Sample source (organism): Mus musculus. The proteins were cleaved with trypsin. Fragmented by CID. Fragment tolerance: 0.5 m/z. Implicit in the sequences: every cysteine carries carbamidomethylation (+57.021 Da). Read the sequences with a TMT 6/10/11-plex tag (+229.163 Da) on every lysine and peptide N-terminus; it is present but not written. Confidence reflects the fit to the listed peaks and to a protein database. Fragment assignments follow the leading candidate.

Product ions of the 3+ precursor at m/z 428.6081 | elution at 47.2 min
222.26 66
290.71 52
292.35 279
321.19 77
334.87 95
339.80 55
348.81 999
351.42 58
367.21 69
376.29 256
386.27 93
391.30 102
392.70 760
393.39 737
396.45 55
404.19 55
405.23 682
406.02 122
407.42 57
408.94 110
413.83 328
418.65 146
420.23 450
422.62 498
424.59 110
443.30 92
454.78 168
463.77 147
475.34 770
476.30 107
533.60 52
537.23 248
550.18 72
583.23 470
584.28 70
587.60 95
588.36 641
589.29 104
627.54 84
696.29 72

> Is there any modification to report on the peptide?
No, there is none to report.

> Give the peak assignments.
376.29 = y1 +K | 475.34 = y2 +V | 588.36 = y3 +I | 351.42 = y4 2+ +I | 420.23 = y5 2+ +H | 583.23 = b3 +TDH | 292.35 = b3 2+ | 696.29 = b4 +I | 348.81 = b4 2+ | 405.23 = b5 2+ +I | 454.78 = b6 2+ +V | 339.80 = b4-H2O 2+ | 422.62 = precursor-H2O 3+ | 476.30 = y2 M+1 | 584.28 = b3 M+1 | 589.29 = y3 M+1

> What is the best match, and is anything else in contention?
TDHIIVK
Match confidence: 98%
Next best: none close

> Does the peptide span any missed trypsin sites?
The peptide contains none.

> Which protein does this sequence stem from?
Microfibrillar-associated protein 3-like (Mfap3l, Q9D3X9), residues 53 to 59.

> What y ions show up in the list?
y1, y2, y3, y4 and y5.

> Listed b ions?
b3, b4, b5 and b6.